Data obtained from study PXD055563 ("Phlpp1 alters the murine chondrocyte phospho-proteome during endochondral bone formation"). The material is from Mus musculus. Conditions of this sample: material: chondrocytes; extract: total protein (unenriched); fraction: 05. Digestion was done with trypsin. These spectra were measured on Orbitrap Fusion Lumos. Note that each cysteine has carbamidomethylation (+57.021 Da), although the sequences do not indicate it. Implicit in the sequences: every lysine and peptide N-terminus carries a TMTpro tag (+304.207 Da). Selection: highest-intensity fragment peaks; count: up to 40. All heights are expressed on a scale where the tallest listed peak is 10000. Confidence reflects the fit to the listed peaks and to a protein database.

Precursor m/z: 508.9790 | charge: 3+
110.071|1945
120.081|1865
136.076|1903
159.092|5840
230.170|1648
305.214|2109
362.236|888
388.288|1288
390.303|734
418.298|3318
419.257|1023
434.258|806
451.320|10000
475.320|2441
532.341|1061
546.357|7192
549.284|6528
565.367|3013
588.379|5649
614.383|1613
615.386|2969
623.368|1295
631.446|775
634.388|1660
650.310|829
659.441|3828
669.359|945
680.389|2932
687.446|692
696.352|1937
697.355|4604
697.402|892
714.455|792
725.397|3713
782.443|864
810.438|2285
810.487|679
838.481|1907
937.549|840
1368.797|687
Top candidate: IFCLVHK
Estimated confidence: secure
Could also be: -
Molecular formula: C59[13C]14H119N13[15N]4O15S
Calculated mass: 1523.9143 Da
Mass error: +0.5 ppm
Order not shown by the fragments: none
Fragment ions:
110.071|1945 = imm(H)
120.081|1865 = imm(F)
136.076|1903 = ?
159.092|5840 = ?
230.170|1648 = ?
305.214|2109 = tag ion
362.236|888 = ?
388.288|1288 = ?
390.303|734 = a1
418.298|3318 = b1
419.257|1023 = ?
434.258|806 = ?
451.320|10000 = y1
475.320|2441 = ?
532.341|1061 = ?
546.357|7192 = ?
549.284|6528 = ?
565.367|3013 = b2
588.379|5649 = y2
614.383|1613 = ?
615.386|2969 = ?
623.368|1295 = ?
631.446|775 = ?
634.388|1660 = ?
650.310|829 = ?
659.441|3828 = ?
669.359|945 = ?
680.389|2932 = ?
687.446|692 = y3
696.352|1937 = ?
697.355|4604 = ?
697.402|892 = a3
714.455|792 = ?
725.397|3713 = b3
782.443|864 = ?
810.438|2285 = ?
810.487|679 = a4
838.481|1907 = b4
937.549|840 = b5
1368.797|687 = ?